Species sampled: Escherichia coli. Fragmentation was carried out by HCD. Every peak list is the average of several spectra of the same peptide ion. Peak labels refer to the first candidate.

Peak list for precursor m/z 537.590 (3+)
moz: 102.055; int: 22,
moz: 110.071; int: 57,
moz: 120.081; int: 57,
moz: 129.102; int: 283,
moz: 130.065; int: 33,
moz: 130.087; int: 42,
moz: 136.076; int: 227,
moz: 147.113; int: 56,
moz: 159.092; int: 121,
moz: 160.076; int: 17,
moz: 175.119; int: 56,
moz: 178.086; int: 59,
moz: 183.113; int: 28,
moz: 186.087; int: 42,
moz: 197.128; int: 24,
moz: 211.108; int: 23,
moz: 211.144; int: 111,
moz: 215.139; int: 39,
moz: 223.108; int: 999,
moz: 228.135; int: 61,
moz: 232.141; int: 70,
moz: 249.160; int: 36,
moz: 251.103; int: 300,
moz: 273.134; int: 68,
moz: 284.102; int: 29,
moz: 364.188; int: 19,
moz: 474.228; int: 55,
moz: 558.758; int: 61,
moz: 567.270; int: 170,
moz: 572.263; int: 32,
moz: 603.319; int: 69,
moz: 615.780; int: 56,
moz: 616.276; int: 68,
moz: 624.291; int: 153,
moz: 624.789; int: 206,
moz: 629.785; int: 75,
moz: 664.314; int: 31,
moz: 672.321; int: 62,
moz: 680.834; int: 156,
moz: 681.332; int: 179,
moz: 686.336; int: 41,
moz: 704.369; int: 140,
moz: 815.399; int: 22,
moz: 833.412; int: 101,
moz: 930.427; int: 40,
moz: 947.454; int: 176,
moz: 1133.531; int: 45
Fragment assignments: E immonium at 102.055, Y immonium at 136.076, W immonium at 159.092, y1 at 175.119, a2 at 223.108, internal LN at 228.135, y2 at 232.141, b2 at 251.103, b3 at 364.188, y8++ at 474.228, y9-NH3++ at 558.758, y9++ at 567.270, y5 at 603.319, y10-NH3++ at 615.780, y10-NH3++ isotope at 616.276, y10++ at 624.291, y10++ isotope at 624.789, b5 at 664.314, y11-NH3++ at 672.321, y11++ at 680.834, y11++ isotope at 681.332, y6 at 704.369, y7-H2O at 815.399, y7 at 833.412, y8-NH3 at 930.427, y8 at 947.454, y9 at 1133.531
Candidates:
* SYLNWNETENKGR	0.99
Intensity explained: 76%
Bond coverage: 9 of 12
Residues whose order the peaks leave open: S1-Y2, E9-K11